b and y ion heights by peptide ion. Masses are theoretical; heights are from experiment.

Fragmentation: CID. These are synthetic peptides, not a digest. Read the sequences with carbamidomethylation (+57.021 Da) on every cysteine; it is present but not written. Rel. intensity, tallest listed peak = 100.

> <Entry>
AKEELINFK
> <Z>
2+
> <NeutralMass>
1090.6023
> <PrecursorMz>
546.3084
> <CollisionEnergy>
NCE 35
m/z,Relative,label
200.139,17,b2
286.158,4,b5 2+
294.181,8,y2
329.182,11,b3
408.224,19,y3
458.225,5,b4
510.790,25,y8 2+
521.308,18,y4
571.309,6,b5
634.392,18,y5
684.393,13,b6
763.435,32,y6
798.436,4,b7
892.477,100,y7
945.504,5,b8

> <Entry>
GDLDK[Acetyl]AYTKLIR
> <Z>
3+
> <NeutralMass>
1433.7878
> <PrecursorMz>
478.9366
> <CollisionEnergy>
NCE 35
m/z,Relative,label
173.056,5,b2
201.147,3,y3 2+
265.195,1,y4 2+
286.140,6,b3
288.203,2,y2
315.719,3,y5 2+
397.250,7,y6 2+
401.287,6,y3
432.769,15,y7 2+
517.821,58,y8 2+
571.272,2,b5
575.335,100,y9 2+
631.877,82,y10 2+
642.309,2,b6

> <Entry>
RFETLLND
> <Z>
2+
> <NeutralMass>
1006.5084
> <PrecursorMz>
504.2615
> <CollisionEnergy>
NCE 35
m/z,Relative,label
248.088,36,y2
304.177,2,b2
324.179,2,b5 2+
361.172,21,y3
380.721,56,b6 2+
433.219,10,b3
437.743,41,b7 2+
474.256,6,y4
534.267,9,b4
575.304,5,y5
647.351,76,b5
704.346,2,y6
760.435,100,b6
874.478,16,b7

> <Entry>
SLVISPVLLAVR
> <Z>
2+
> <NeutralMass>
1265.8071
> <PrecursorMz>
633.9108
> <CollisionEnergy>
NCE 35
m/z,Relative,label
201.123,12,b2
274.187,3,y2
300.192,38,b3
345.224,10,y3
384.261,2,y7 2+
413.276,22,b4
427.777,5,y8 2+
458.309,6,y4
484.319,1,y9 2+
500.308,28,b5
533.853,44,y10 2+
571.393,3,y5
670.461,1,y6
696.429,2,b7
767.514,79,y7
809.513,4,b8
854.546,100,y8
922.597,8,b9
967.630,71,y9
993.634,3,b10
1066.698,19,y10
1092.703,2,b11

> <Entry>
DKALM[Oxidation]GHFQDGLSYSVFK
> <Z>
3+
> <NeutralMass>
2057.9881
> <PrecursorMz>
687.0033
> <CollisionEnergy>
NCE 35
m/z,Relative,label
244.129,6,b2
288.147,2,b5 2+
294.181,6,y2
315.166,9,b3
316.657,2,b6 2+
385.187,5,b7 2+
393.250,3,y3
428.250,6,b4
450.745,2,y8 2+
458.721,6,b8 2+
480.282,5,y4
508.258,7,y9 2+
522.750,16,b9 2+
572.288,14,y10 2+
575.286,4,b5
580.264,26,b10 2+
608.774,4,b11 2+
632.307,8,b6
643.345,16,y5
645.822,10,y11 2+
665.316,39,b12 2+
708.832,4,b13 2+
714.351,5,y12 2+
730.377,13,y6
742.862,14,y13 2+
769.366,18,b7
790.364,5,b14 2+
816.380,20,y14 2+
833.880,5,b15 2+
843.461,12,y7
872.922,100,y15 2+
883.414,8,b16 2+
900.483,40,y8
908.440,87,y16 2+
916.435,25,b8
956.949,6,b17 2+
972.488,4,y17 2+
1015.509,30,y9
1044.493,4,b9
1143.568,6,y10
1290.636,3,y11